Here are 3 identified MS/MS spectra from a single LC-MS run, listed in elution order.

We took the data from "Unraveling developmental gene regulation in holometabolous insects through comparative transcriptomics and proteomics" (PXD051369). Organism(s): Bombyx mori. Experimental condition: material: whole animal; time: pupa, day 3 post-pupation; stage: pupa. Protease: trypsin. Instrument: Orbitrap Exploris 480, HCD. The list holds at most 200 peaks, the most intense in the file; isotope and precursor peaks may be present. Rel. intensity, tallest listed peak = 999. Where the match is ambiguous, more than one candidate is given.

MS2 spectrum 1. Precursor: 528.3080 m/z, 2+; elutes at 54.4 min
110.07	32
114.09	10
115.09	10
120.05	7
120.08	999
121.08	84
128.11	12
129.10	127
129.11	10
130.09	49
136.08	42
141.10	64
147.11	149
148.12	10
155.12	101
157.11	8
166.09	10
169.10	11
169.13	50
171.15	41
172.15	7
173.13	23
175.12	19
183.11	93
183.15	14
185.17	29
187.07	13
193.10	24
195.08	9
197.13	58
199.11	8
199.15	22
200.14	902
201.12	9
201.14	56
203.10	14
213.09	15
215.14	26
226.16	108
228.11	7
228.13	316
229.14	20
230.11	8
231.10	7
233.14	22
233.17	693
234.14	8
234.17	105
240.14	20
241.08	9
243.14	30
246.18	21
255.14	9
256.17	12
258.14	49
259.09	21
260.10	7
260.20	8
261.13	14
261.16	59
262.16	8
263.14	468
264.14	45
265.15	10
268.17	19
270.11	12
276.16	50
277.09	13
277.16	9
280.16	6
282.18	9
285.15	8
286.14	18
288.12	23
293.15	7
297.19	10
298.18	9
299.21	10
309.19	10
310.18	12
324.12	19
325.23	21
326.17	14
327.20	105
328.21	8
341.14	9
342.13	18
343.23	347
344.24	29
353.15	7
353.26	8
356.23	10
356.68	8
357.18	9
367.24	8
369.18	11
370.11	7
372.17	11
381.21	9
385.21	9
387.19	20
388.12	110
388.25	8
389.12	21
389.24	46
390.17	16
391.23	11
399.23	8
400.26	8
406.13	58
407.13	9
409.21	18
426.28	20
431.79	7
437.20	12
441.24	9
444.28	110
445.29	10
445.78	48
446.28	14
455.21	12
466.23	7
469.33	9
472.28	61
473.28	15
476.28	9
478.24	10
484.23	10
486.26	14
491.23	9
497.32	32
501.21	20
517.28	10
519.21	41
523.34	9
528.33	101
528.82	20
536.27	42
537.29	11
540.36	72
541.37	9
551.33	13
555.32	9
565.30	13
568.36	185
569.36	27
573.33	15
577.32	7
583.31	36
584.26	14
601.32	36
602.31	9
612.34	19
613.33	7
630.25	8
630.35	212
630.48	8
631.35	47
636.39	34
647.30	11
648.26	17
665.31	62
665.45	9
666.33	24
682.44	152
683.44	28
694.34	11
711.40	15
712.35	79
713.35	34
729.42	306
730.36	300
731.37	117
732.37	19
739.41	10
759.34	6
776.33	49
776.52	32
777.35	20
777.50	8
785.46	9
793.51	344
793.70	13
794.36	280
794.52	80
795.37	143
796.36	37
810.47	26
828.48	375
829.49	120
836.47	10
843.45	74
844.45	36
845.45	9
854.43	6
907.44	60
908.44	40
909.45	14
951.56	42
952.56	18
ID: NIVVGETPVK
Estimated probability: 0.99
Molecular formula: C47H82N12O15; Monoisotopic mass: 1054.6023 Da; Share of listed intensity explained: 33%; Backbone bonds with an ion: 8 of 9; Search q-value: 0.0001; Measured neutral mass: 1054.601 Da
What each peak is:
147.11 → y1
246.18 → y2
343.23 → y3
444.28 → y4
573.33 → y5
630.35 → y6
729.42 → y7
828.48 → y8
228.13 → b2
327.20 → b3
426.28 → b4
612.34 → b6
129.10 → y1-H2O
130.09 → y1-NH3
325.23 → y3-H2O
555.32 → y5-H2O
711.40 → y7-H2O
810.47 → y8-H2O
309.19 → b3-H2O
310.18 → b3-NH3
200.14 → a2
299.21 → a3
256.17 → internal VVG
270.11 → internal GET-H2O
280.16 → internal TPV-H2O
286.14 → internal VGE
288.12 → internal GET
298.18 → internal TPV
385.21 → internal VVGE
387.19 → internal VGET
148.12 → y1 M+1
201.14 → a2 M+1
229.14 → b2 M+1
328.21 → b3 M+1
344.24 → y3 M+1
445.29 → y4 M+1
631.35 → y6 M+1
829.49 → y8 M+1

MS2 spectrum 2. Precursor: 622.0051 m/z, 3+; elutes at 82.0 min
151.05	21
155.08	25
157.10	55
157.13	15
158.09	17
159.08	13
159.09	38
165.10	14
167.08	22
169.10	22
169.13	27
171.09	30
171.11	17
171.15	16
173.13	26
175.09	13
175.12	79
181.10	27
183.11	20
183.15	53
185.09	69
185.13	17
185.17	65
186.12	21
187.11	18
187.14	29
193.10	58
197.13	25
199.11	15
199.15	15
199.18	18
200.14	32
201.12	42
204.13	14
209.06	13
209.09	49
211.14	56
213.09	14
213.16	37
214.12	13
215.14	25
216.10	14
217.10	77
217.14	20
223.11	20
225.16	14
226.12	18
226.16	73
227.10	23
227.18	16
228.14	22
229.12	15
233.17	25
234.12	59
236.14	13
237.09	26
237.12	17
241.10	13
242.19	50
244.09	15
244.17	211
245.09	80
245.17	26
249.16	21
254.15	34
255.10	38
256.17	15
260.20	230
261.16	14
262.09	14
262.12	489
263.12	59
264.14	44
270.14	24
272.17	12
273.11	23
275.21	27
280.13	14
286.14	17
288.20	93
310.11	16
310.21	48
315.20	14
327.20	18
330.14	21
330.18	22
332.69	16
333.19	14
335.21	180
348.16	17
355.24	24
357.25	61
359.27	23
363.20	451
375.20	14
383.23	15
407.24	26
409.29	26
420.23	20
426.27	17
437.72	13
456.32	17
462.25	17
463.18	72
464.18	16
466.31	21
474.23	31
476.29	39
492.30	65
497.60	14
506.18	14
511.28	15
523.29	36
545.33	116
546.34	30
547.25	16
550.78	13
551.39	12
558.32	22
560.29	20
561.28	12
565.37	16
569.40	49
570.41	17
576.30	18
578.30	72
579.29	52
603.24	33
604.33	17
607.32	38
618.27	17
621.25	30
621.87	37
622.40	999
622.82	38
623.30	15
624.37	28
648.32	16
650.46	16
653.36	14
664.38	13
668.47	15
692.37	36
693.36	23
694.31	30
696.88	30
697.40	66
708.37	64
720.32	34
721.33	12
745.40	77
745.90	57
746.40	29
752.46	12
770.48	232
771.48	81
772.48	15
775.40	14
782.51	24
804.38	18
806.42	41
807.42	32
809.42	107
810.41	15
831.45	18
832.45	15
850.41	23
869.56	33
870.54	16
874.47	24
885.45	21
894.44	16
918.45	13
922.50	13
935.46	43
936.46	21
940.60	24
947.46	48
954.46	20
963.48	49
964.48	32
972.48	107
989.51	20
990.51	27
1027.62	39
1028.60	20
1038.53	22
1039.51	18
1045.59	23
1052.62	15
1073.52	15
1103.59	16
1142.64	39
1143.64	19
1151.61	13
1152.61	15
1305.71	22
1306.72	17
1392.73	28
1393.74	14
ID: GVIHGDINEM[+15.9949]NVLVLPK
Estimated probability: 0.90
Molecular formula: C82H138N22O25S; Monoisotopic mass: 1862.9924 Da; Share of listed intensity explained: 11%; Backbone bonds with an ion: 12 of 16; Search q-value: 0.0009; Measured neutral mass: 1862.993 Da
What each peak is:
244.17 → y2
357.25 → y3
456.32 → y4
569.40 → y5
668.47 → y6
782.51 → y7
157.10 → b2
407.24 → b4
579.29 → b6
692.37 → b7
806.42 → b8
935.46 → b9
648.32 → b12++
226.16 → y2-H2O
578.30 → y10-NH3++
561.28 → b6-H2O
242.19 → a3
664.38 → a7
245.17 → y2 M+1
570.41 → y5 M+1
936.46 → b9 M+1

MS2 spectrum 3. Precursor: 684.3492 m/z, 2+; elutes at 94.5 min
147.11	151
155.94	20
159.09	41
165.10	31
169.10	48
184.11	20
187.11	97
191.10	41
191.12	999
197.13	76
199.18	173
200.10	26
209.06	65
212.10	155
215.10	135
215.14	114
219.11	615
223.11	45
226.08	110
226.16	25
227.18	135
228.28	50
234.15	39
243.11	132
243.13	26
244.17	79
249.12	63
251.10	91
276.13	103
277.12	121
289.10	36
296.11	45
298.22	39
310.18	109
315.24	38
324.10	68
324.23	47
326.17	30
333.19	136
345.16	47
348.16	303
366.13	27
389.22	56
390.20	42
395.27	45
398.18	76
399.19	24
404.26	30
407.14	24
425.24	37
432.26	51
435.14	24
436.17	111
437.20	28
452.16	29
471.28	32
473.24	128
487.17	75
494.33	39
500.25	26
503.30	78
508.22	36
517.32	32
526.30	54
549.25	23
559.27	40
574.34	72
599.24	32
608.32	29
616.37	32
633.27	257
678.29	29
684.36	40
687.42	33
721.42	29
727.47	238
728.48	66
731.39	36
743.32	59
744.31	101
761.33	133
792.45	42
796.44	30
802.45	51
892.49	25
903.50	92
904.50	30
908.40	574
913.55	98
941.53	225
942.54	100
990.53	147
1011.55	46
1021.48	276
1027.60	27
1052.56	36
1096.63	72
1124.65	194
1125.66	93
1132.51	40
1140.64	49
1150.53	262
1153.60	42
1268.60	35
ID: VDYSTDLAAVWK
Estimated probability: 0.90
Molecular formula: C63H94N14O20; Monoisotopic mass: 1366.6769 Da; Share of listed intensity explained: 12%; Backbone bonds with an ion: 11 of 11; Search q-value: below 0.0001; Measured neutral mass: 1366.684 Da
What each peak is:
147.11 → y1
333.19 → y2
432.26 → y3
503.30 → y4
574.34 → y5
687.42 → y6
802.45 → y7
903.50 → y8
990.53 → y9
1153.60 → y10
1268.60 → y11
215.10 → b2
187.11 → a2
159.09 → immonium W
904.50 → y8 M+1
Likely interfering peptide: AFEIFQC[+57.0215]YYK (2+, m/z 684.82): b2 219.11, y2 310.18, b3 348.16, y3 473.24, y4 633.27, y5 761.33, y6 908.40, y7 1021.48, y8 1150.53